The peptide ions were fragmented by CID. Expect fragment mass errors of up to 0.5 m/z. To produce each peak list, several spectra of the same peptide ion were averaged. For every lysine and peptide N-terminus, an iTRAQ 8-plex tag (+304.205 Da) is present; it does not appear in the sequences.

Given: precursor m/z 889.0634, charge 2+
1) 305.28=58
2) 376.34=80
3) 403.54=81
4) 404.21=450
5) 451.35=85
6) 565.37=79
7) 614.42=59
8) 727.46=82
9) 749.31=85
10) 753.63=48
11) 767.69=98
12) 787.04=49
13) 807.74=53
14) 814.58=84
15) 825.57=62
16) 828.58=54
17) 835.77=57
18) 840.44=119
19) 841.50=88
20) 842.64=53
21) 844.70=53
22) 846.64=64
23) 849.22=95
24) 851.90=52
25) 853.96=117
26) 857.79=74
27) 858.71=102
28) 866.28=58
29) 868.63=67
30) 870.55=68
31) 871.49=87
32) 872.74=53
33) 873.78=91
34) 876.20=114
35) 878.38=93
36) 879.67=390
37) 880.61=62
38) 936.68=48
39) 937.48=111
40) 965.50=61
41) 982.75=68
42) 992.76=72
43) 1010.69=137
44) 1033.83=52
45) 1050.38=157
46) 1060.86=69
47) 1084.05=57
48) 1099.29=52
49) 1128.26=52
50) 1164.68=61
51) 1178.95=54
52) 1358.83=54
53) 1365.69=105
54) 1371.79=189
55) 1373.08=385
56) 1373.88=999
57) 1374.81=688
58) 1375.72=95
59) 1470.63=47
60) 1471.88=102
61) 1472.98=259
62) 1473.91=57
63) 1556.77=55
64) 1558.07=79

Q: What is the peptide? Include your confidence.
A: {"VPLILGIW[Oxidation]GGK": "very strong"}

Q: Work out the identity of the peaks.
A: 376.34 [a_1]; 404.21 [b_1]; 451.35 [y_1]; 565.37 [y_3]; 614.42 [b_3]; 727.46 [b_4]; 749.31 [y_4-H2O]; 767.69 [y_4]; 840.44 [b_5]; 937.48 [y_6]; 982.75 [a_7]; 992.76 [b_7-H2O]; 1010.69 [b_7]; 1050.38 [y_7]; 1373.88 [y_10]; 1374.81 [y_10 isotope]

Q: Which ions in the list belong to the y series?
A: y1, y3, y4, y6, y7 and y10.

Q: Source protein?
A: Ribulose bisphosphate carboxylase/oxygenase activase, chloroplastic (RCA, P10896), residues 157 to 167.

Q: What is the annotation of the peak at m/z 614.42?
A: The peak at m/z 614.42 is b_3: the first 3 residues (VPL), charge 1+.

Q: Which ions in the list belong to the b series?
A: b1, b3, b4, b5 and b7.